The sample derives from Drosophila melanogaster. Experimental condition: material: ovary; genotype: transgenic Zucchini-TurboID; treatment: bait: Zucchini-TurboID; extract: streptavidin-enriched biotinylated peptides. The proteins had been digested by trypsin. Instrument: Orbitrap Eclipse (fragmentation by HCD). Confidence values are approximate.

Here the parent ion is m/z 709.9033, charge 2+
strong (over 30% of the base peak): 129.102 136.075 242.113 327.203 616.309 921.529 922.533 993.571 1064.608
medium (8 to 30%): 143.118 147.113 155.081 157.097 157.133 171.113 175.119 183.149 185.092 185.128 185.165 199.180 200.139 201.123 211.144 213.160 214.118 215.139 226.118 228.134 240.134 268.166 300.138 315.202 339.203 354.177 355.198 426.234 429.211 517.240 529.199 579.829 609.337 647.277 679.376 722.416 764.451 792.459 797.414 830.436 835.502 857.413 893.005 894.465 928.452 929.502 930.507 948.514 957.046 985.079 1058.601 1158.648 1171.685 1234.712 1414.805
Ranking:
- SPGIAASLLSISFR	0.99
Chemical formula: C64H107N17O19
Mass error: -0.6 ppm
Share of listed intensity explained: 40%
Backbone bonds with an ion: 9 of 13
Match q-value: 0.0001
From protein: Coilin (coil, A1Z7A8)
Neutral mass: 1417.792 Da
Peak identities: 175.119 [y1]; 609.337 [y5]; 722.416 [y6]; 835.502 [y7]; 922.533 [y8]; 993.571 [y9]; 1064.608 [y10]; 1234.712 [y12]; 185.092 [b2]; 242.113 [b3]; 355.198 [b4]; 426.234 [b5]; 679.376 [b8-H2O]; 792.459 [b9-H2O]; 157.097 [a2]; 214.118 [a3]; 327.203 [a4]; 268.166 [int PGI]; 339.203 [int PGIA]